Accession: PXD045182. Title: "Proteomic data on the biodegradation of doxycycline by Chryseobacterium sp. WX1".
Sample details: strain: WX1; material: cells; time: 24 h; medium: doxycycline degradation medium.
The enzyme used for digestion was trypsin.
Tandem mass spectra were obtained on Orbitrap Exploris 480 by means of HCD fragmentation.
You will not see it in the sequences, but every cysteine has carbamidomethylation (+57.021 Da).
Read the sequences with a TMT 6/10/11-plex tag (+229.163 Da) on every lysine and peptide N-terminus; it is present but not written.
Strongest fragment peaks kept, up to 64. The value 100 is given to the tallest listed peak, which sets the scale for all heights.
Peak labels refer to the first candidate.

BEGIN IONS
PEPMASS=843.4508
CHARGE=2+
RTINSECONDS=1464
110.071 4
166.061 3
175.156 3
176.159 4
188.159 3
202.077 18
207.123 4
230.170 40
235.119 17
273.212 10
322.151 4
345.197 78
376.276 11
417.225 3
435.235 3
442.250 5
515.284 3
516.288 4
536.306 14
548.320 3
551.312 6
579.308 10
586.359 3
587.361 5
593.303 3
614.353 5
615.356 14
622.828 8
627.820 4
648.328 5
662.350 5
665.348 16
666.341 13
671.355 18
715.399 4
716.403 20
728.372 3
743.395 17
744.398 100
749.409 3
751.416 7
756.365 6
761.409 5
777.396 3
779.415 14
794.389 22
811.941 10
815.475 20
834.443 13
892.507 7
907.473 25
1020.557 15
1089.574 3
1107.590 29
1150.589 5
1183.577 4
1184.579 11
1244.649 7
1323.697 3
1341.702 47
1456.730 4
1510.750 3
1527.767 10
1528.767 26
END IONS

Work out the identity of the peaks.
y1: 376.276
y2: 536.306
y3: 665.348
y4: 794.389
y5: 907.473
y6: 1020.557
y7: 1107.590
y8: 1244.649
y8++: 622.828
y9: 1341.702
y9++: 671.355
b1: 345.197
b2: 442.250
b3: 579.308
b4: 666.341
b6: 892.507
b8: 1150.589
y7-H2O: 1089.574
y9-H2O: 1323.697
y9-H2O++: 662.350
b4-H2O: 648.328
b5-H2O: 761.409
a3: 551.312
p-H2O++: 834.443
int(PH-CO): 207.123
int(PH): 235.119
int(PHS): 322.151
int(PHSI): 435.235
int(PHSII): 548.320
imm(H): 110.071
cleaved tag: 230.170

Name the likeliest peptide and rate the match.
DPHSIIEECK
Confidence: 99%
Other possibilities: none in contention

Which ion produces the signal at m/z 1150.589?
The signal at m/z 1150.589 is annotated b8: the first 8 residues (DPHSIIEE), charge 1+.

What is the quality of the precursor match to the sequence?
Expected m/z 843.4503; deviation +0.6 ppm.

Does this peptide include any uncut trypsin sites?
None were missed.